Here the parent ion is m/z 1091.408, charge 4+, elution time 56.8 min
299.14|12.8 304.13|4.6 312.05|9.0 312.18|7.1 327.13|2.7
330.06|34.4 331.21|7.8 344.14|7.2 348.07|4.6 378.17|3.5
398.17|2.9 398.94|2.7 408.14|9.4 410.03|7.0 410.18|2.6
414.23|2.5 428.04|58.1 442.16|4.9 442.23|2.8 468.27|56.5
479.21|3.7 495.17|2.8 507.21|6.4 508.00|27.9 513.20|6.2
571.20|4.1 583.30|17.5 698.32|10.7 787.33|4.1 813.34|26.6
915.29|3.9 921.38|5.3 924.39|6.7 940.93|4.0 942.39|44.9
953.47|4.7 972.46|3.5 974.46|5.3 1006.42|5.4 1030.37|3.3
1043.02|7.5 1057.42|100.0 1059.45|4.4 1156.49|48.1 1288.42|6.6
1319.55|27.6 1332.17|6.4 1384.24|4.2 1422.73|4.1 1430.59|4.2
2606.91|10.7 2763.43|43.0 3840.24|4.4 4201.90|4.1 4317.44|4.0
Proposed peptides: {"YDVEYDGWGTYYEDPNGEDGDDDDEEYVDEDDDGVRH": 0.90}
Modifications: none | Elemental formula: C184H240N44O81 | Intensity explained: 58% | Bonds covered: 12 of 36
Ions assigned: int(YY-CO) = 299.14, y2 = 312.18, int(YY) = 327.13, int(DVE) = 344.14, b3 = 378.17, y7-H2O++ = 398.17, int(EYD) = 408.14, y4 = 468.27, a4 = 479.21, b4 = 507.21, int(PNGED) = 513.20, int(YYED) = 571.20, y5 = 583.30, y6 = 698.32, y7 = 813.34, y8-H2O = 924.39, y8 = 942.39, y9 = 1057.42, y10 = 1156.49, y11 = 1319.55, y12-H2O = 1430.59, y23 = 2606.91

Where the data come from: Proteins were subjected to digestion with trypsin.